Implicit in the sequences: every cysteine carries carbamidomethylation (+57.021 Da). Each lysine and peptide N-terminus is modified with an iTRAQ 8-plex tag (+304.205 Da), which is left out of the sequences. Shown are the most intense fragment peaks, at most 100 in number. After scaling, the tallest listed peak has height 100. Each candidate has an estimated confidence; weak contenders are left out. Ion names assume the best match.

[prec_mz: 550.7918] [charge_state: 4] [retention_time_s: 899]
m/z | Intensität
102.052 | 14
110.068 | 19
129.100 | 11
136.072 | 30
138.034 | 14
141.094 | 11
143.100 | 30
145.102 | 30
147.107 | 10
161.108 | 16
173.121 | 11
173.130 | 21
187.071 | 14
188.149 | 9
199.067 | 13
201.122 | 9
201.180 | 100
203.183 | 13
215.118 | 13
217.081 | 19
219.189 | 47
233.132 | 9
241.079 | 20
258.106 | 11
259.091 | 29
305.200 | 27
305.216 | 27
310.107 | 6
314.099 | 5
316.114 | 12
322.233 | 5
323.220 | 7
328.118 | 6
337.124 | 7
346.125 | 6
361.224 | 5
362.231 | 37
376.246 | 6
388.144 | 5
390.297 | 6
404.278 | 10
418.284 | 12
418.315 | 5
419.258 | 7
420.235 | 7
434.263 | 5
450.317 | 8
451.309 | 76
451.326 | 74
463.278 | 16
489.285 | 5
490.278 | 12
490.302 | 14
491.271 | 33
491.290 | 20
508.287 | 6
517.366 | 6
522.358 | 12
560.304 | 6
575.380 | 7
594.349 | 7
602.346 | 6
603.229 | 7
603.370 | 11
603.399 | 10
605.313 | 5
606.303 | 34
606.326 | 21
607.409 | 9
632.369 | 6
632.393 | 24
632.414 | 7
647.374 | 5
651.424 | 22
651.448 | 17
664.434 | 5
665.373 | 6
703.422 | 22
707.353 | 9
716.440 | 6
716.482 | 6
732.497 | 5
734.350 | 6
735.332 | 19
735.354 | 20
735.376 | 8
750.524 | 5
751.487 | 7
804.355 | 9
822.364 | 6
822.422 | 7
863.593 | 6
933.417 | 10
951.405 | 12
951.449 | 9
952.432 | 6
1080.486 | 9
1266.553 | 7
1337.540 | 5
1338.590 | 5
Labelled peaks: 451.326 [y1+ +K], 651.424 [y3+ +TV], 863.593 [y5+ +IV], 362.231 [b1+ +G], 491.271 [b2+ +E], 606.303 [b3+ +N(deam)], 735.354 [b4+ +E], 822.364 [b5+ +S], 951.405 [b6+ +E], 732.497 [y4-H2O+], 804.355 [b5-H2O+], 933.417 [b6-H2O+], 463.278 [a2+]
Best candidate: GEN(deam)ESEEQGAIVTVK picked at isotope +1
Confidence in the match: good
Other possibilities: GEN(deam)ESEEQ(deam)GAIVTVK [speculative]
Formula: C79[13C]14H155N23[15N]2O35
Monoisotopic mass: 2198.1528 Da
Matched intensity: 20%
Precursor neutral mass: 2199.138 Da (M+1 peak)
Stretches of unproven order: E7-A10, I11-V12, T13-V14

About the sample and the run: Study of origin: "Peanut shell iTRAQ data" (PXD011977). Source species: Arachis hypogaea. Conditions of this sample: run type: fraction series; material: shell; extract: high-pH reversed-phase peptide fraction; itraq channels: mixed treatment conditions. Digest: trypsin. Measurements were performed with TripleTOF 5600 as the instrument.